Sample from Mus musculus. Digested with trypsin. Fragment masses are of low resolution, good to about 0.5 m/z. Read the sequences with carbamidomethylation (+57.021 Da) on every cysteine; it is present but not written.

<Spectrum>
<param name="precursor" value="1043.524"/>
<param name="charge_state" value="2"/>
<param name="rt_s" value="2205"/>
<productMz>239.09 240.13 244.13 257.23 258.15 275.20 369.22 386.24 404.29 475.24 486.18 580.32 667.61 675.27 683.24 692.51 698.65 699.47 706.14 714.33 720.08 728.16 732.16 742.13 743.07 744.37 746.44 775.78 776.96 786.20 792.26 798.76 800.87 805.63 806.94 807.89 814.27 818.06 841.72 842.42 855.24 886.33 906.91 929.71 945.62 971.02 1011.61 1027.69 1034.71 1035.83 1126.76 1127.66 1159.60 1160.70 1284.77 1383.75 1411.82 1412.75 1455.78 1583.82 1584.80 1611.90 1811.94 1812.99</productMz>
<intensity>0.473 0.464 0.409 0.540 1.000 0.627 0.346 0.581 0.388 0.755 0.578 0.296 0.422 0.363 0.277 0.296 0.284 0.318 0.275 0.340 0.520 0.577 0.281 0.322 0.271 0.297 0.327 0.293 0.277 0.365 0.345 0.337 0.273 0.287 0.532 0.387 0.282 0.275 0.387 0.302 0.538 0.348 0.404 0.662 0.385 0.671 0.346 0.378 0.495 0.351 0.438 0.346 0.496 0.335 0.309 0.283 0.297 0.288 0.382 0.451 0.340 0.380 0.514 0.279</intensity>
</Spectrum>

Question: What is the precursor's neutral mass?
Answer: 2085.033 Da, calculated as (m/z − 1.00728) × 2.

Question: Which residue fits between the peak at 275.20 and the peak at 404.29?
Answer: The residue mass of glutamate (E) is 129.04, which matches the gap of 129.09.

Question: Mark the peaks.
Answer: y4 (475.24), y16²⁺ (929.71), y2 (275.20), b4 (486.18), y2-H2O (257.23), b16 (1811.94), y10 (1159.60), prec-H2O²⁺ (1034.71), y3 (404.29), b14 (1611.90), y6 (675.27), y10 M+1 (1160.70), b13²⁺ (742.13), b6 (699.47), y13²⁺ (744.37), b12 (1411.82), y10²⁺ (580.32), b12 M+1 (1412.75), a12 (1383.75), b16 M+1 (1812.99), y14²⁺ (800.87)

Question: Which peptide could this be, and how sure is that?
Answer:
- LDKENVLDRAEQAEAEQK (very high)

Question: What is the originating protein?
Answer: Tropomyosin alpha-3 chain (Tpm3, P21107), residues 14 to 31.

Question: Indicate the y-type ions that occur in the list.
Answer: y2, y3, y4, y6, y10, y13, y14 and y16.